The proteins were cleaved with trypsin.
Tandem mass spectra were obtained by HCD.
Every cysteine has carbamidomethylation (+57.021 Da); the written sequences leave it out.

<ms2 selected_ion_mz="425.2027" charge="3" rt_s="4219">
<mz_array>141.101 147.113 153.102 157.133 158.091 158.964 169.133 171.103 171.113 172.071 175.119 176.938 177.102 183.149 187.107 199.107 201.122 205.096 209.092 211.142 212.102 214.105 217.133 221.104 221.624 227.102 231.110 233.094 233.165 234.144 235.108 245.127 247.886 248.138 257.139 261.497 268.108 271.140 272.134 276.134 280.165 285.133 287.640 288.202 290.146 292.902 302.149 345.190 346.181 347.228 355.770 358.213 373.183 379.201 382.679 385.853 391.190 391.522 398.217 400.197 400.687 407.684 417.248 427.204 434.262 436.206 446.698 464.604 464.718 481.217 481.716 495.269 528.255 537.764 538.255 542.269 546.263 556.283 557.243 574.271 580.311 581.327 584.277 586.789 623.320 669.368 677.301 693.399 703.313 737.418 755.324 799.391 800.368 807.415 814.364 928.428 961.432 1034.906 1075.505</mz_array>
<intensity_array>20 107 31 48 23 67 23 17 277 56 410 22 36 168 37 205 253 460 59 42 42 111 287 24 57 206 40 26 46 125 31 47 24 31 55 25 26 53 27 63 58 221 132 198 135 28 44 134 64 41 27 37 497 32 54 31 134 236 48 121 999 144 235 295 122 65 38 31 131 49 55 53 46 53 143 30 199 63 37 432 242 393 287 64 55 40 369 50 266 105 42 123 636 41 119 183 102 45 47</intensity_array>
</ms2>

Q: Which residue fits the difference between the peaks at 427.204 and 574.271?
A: The gap equals 147.067 and corresponds to phenylalanine (F), which has a residue mass of 147.068.

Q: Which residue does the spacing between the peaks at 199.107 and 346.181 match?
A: The gap is 147.074, which matches phenylalanine (F), residue mass 147.068.

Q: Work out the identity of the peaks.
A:
mz,ion
175.119,y1 +R
290.146,y2 +N(+0.98)
427.204,y3 +H
214.105,y3(2+)
574.271,y4 +F
287.640,y4(2+)
703.313,y5 +E
800.368,y6 +P
400.687,y6(2+)
436.206,y7(2+) +A
928.428,y8 +G
464.718,y8(2+)
1075.505,y9 +F
538.255,y9(2+)
391.522,y10(3+) +P
199.107,b2 +TP
346.181,b3 +F
158.091,y1-17
272.134,y2-18
557.243,y4-17
171.113,a2
276.134,int. FGA
302.149,int. PFG

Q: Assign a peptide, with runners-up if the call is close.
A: TPFGAPEFHN(+0.98)R, probability 0.99